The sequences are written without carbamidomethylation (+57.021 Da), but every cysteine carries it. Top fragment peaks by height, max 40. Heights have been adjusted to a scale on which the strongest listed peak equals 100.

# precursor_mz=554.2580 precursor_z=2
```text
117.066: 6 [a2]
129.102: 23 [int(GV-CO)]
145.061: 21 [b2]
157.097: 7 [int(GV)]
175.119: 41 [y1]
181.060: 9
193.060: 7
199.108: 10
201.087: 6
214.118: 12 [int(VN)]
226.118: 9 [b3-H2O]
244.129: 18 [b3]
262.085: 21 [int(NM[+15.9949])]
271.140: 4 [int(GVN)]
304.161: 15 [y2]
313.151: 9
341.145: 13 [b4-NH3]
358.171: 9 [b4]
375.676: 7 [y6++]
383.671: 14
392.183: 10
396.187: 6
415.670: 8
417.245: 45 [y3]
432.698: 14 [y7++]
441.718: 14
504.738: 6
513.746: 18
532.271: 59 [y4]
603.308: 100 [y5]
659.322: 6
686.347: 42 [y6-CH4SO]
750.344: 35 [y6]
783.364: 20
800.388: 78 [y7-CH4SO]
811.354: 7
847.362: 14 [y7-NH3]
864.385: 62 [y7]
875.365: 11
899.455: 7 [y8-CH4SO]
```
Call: SGVNM[+15.9949]ADLER - 99%
Chemical formula: C43H74N14O18S
Explained intensity: 80%
Bonds covered: 8 of 9
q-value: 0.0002
Order not shown by the fragments: S1-G2

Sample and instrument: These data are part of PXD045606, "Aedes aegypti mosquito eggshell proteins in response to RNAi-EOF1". In terms of species, the sample is from Aedes aegypti aegypti. Experimental condition: material: eggshell from mature ovarian follicles; extract: 6 M guanidine hydrochloride extraction, gel band; time: 4 days after blood meal. enzyme=trypsin. Note that the instrument was Q Exactive Plus.